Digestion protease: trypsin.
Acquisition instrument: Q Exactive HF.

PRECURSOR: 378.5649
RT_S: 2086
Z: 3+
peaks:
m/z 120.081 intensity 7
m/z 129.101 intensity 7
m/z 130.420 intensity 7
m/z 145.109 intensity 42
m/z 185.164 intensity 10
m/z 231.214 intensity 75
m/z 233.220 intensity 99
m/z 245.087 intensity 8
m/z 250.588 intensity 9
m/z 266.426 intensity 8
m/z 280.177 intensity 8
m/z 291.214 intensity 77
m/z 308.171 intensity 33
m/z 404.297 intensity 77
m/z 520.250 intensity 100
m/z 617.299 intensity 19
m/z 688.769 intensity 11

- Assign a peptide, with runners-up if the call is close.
  [+144.1021]-YPDPLIK[+144.1021]
Estimated confidence: secure, 99%

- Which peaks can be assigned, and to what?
  520.25 b3
291.21 y1
404.30 y2
145.11 tag ion
308.17 b1
617.30 b4
280.18 a1

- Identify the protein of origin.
  40S ribosomal protein S4 (TRITD_1Av1G037210, A0A9R0Q1P4, Triticum turgidum), residues 149 to 155 (shared; other genes: 1).